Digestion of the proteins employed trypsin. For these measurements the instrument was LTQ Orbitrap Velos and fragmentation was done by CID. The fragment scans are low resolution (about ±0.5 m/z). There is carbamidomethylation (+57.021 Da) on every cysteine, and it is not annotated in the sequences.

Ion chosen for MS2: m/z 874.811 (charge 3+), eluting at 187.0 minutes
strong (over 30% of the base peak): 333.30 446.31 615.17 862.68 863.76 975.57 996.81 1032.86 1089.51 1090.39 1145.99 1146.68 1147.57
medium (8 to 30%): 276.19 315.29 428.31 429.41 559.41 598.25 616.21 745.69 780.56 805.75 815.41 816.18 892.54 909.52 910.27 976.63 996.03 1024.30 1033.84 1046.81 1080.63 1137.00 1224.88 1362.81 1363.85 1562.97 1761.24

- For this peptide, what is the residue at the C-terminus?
  That is arginine (R).

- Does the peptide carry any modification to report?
  Yes, this peptide carries oxidation on M19.

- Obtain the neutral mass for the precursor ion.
  From (m/z − 1.00728) × 3 we get 2621.411 Da.

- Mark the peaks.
  y2+ +TR at 276.19 | y3+ +G at 333.30 | y4+ +L at 446.31 | y5+ +L at 559.41 | y8+ +GM[+15.9949]V at 862.68 | y9+ +I at 975.57 | y10+ +A at 1046.81 | y22++ at 1146.68 | b6+ at 615.17 | b13+ at 1362.81 | b20++ at 1032.86 | b21++ +L at 1089.51 | b22++ +L at 1145.99 | b24++ +GT at 1224.88 | y3-H2O+ at 315.29 | y4-H2O+ at 428.31 | b6-NH3+ at 598.25 | b8-NH3+ at 892.54 | b16-H2O++ at 815.41 | y7+ or y16-NH3++ at 805.75 | b8+ or b18++ at 909.52 | y19-H2O++ or y19-NH3++ at 996.03 | y8+ M+1 at 863.76 | y9+ M+1 at 976.63

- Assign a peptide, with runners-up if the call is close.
  TNDGNIFFSPVGILTAIGM[+15.9949]VLLGTR
Certainty: confident

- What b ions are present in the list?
  b6, b13, b20, b21, b22 and b24.

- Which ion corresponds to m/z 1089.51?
  Peak m/z 1089.51 -> b21++: the first 21 residues (TNDGNIFFSPVGILTAIGMVL), charge 2+.